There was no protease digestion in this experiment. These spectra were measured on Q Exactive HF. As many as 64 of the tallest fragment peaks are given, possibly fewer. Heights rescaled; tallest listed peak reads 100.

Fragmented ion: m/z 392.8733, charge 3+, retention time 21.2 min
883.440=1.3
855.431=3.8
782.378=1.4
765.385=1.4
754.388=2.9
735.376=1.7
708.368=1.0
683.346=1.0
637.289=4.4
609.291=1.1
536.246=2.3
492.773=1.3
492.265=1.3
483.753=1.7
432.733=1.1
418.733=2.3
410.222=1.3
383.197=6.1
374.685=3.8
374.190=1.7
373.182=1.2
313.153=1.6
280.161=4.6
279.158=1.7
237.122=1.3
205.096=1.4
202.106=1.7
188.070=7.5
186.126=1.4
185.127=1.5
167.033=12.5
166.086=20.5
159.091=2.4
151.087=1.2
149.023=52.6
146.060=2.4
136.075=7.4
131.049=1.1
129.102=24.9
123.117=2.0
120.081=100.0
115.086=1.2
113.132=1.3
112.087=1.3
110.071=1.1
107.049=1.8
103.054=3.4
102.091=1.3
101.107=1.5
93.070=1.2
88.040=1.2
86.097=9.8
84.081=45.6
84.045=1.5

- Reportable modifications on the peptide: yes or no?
  Nope.

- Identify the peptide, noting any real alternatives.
  KTYTDRVFF (very strong)

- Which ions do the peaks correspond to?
  Imm-K-NH3 = 84.08, Imm-D = 88.04, a1 = 101.11, Imm-R-NH3 = 112.09, Imm-F = 120.08, Imm-Y = 136.08, y1 = 166.09, y2 = 313.15, internal TDR = 373.18, b6-H2O^2 = 374.19, b6-NH3^2 = 374.69, b6^2 = 383.20, b7^2 = 432.73, internal YTDR = 536.25, b5 = 609.29, y5 = 683.35, b6 = 765.39

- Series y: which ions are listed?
  y1, y2 and y5.

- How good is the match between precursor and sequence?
  Theory gives m/z 392.8731; the error is then +0.5 ppm.

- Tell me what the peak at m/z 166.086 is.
  m/z 166.086 corresponds to y1, i.e. the last residue (F), charge 1+.

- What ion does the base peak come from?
  At m/z 120.081: Imm-F, corresponding to the immonium ion of phenylalanine.